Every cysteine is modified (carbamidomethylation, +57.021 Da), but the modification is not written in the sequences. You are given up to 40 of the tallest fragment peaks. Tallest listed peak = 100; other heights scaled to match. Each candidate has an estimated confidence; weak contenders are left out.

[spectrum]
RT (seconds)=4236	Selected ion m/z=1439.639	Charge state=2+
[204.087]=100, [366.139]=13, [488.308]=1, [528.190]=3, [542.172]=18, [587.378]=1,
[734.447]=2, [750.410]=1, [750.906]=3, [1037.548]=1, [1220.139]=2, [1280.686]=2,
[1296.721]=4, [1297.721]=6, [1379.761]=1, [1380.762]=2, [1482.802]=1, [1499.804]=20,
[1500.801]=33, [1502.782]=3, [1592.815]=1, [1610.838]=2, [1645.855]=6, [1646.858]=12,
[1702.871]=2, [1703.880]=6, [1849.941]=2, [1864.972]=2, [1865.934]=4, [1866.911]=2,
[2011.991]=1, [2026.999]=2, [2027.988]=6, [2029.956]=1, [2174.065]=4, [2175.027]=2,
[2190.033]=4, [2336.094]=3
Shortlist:
1) FNSTLFVDIIK, glycosylated (about 1582 Da of glycan, composition uncertain) 0.90
Fragment ions: 488.31 y4, 587.38 y5, 734.45 y6, 1037.55 b9, 204.09 ox HexNAc, 366.14 ox HexHexNAc, 528.19 ox Hex2HexNAc, 750.41 Y1^2, 1296.72 Y0, 1499.80 Y1, 1702.87 Y2, 2027.00 Y4, 1297.72 Y0 13C, 1500.80 Y1 13C

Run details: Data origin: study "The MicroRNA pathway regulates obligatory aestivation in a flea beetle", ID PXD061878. Sample from Psylliodes chrysocephalus. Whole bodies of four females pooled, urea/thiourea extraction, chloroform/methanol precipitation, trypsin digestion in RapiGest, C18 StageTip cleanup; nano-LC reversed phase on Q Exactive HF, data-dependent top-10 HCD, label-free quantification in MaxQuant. Sample conditions: material: whole body, adult females (pool of 4). The proteins had been digested by trypsin. Tandem mass spectra were obtained by HCD.